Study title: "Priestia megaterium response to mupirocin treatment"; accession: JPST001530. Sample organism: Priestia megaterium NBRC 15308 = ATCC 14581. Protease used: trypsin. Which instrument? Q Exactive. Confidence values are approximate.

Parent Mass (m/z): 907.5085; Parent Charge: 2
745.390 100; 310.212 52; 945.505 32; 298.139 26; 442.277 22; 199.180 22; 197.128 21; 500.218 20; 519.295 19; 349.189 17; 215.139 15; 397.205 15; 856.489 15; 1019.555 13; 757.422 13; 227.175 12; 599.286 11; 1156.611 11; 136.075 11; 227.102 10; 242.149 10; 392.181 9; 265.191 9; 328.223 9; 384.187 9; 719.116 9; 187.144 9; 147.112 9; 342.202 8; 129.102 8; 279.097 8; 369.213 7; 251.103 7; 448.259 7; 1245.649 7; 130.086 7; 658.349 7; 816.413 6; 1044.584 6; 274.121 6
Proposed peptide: LTLLQSNVTVPEAVCVK 99%
Elemental formula: C80H140N20O25S; Theoretical neutral mass: 1813.0019 Da; Precursor error: +0.3 ppm; Share of listed intensity explained: 73%; Cleavages seen: 10 of 16; Protein match: Lactonase, 7-bladed beta-propeller family protein (BG04_2595, A0A0B6AJR8); Protein's organism: Priestia megaterium
What each peak is: 129.102 y1-H2O | 130.086 y1-NH3 | 147.112 y1 | 187.144 a2 | 197.128 b2-H2O | 199.180 internal LL-CO | 215.139 b2 | 227.102 internal PE | 227.175 internal LL | 242.149 internal LQ | 274.121 internal AVC | 298.139 internal PEA | 310.212 b3-H2O | 328.223 b3 | 349.189 y3 | 397.205 internal VPEA | 448.259 y4 | 500.218 internal PEAVC | 519.295 y5 | 599.286 internal PEAVCV | 745.390 y7 | 945.505 y9 | 1044.584 y10 | 1245.649 y12